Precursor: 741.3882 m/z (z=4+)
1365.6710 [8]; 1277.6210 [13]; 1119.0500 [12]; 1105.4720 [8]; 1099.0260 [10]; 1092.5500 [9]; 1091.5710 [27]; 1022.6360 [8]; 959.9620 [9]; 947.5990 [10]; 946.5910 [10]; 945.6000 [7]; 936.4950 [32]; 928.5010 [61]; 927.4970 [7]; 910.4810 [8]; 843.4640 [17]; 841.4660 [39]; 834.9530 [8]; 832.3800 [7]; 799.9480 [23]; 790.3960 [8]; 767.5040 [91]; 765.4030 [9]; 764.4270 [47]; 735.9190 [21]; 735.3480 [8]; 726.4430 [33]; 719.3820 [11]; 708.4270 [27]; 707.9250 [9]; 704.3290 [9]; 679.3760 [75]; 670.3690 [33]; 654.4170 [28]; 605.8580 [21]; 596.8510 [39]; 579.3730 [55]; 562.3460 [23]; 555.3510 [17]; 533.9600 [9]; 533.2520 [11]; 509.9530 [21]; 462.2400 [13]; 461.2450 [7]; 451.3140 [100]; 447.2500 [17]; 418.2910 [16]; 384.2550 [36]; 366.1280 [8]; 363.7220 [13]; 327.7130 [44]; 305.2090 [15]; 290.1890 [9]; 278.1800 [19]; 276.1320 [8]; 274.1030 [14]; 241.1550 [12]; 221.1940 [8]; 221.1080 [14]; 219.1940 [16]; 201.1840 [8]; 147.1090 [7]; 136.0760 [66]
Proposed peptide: [iTRAQ8plex]-LHVIPGTSTM[Oxidation]IGASGEYSDFQK[iTRAQ8plex] (prob. 99%)
Chemical formula: C117[13C]14H208N32[15N]2O41S
Calculated mass: 2961.5367 Da
Intensity explained: 80%
Bond coverage: 17 of 21
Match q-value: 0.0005
Residues the ladder does not order: P5-T7, S8-T9, G15-E16
Peak identities: 451.3140: y1 +K[iTRAQ8plex] | 579.3730: y2 +Q | 290.1890: y2++ | 726.4430: y3 +F | 363.7220: y3++ | 841.4660: y4 +D | 928.5010: y5 +S | 1091.5710: y6 +Y | 1277.6210: y8 +GE | 418.2910: b1 +[iTRAQ8plex]-L | 555.3510: b2 +H | 278.1800: b2++ | 654.4170: b3 +V | 327.7130: b3++ | 767.5040: b4 +I | 384.2550: b4++ | 1022.6360: b7 +PGT | 605.8580: b9++ +ST | 679.3760: b10++ +M[Oxidation] | 735.9190: b11++ +I | 764.4270: b12++ +G | 799.9480: b13++ +A | 843.4640: b14++ +S | 936.4950: b16++ +GE | 1119.0500: b19++ +YSD | 562.3460: y2-NH3 | 708.4270: y3-H2O | 910.4810: y5-H2O | 596.8510: b9-H2O++ | 670.3690: b10-H2O++ | 927.4970: b16-H2O++ | 274.1030: SGE internal | 276.1320: FQ internal | 366.1280: YSD internal | 136.0760: imm. Y | 305.2090: intact tag

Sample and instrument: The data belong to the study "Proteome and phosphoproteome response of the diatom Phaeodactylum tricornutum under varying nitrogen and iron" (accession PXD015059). Origin (species): Phaeodactylum tricornutum. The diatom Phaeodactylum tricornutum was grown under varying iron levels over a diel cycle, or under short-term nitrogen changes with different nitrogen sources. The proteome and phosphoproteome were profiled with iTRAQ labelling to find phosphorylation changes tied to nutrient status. Digestion of the proteins employed trypsin. Instrument: LTQ Orbitrap Velos.